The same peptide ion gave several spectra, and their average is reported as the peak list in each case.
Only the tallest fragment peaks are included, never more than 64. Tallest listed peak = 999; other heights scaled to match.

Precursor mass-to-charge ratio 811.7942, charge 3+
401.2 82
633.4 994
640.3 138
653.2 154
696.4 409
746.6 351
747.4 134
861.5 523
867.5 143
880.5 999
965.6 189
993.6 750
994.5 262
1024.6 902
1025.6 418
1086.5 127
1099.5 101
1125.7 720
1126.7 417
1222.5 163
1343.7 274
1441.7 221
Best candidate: AIKPLIEDIPAFTYDLPLLYK
Probability correct: 90%
Other contenders: none close
Elemental formula: C119H185N23O31 | Theoretical neutral mass: 2432.3607 Da | Matched intensity: 87% | Protein: Uncharacterized protein YfdI (yfdI, P76507) | Organism: Escherichia coli | Order not shown by the fragments: A1-D8, A11-F12, P17-K21
What each peak is:
401.2 82 ?
633.4 994 y5
640.3 138 ?
653.2 154 ?
696.4 409 b13-H2O^2
746.6 351 y6
747.4 134 y6 isotope
861.5 523 y7
867.5 143 ?
880.5 999 b8
965.6 189 a9
993.6 750 b9
994.5 262 b9 isotope
1024.6 902 y8
1025.6 418 y8 isotope
1086.5 127 ?
1099.5 101 ?
1125.7 720 y9
1126.7 417 y9 isotope
1222.5 163 ?
1343.7 274 y11
1441.7 221 ?

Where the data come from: Taxon: Escherichia coli. Fragmentation: HCD. Fragment tolerance: 0.5 m/z.